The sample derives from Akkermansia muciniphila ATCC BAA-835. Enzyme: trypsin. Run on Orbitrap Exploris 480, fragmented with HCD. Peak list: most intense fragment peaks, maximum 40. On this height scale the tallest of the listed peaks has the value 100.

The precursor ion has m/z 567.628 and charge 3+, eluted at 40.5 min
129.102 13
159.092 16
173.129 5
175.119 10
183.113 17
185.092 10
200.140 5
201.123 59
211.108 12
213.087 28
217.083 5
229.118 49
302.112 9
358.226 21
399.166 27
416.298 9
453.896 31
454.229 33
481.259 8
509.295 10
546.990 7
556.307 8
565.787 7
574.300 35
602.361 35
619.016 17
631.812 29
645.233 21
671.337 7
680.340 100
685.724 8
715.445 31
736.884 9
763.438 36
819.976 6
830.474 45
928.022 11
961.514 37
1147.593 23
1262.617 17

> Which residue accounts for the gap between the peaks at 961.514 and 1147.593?
Peak-to-peak difference 186.079; matches tryptophan (W), residue mass 186.079.

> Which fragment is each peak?
159.092 → immonium W
175.119 → y1
185.092 → internal PD-CO
200.140 → y3-NH3 2+
201.123 → a2
211.108 → b2-H2O
213.087 → internal PD
229.118 → b2
302.112 → internal DW
358.226 → y6 2+
399.166 → internal PDW
416.298 → y3
453.896 → y11 3+
454.229 → y11 3+ isotope
481.259 → y8 2+
565.787 → y9-NH3 2+
574.300 → y9 2+
602.361 → y5
631.812 → y10 2+
645.233 → internal PDWMD
671.337 → y11-H2O 2+
680.340 → y11 2+
715.445 → y6
736.884 → y12 2+
830.474 → y7
961.514 → y8
1147.593 → y9
1262.617 → y10

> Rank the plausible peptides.
EVIPDWMDLGEKLR
Confidence: 0.99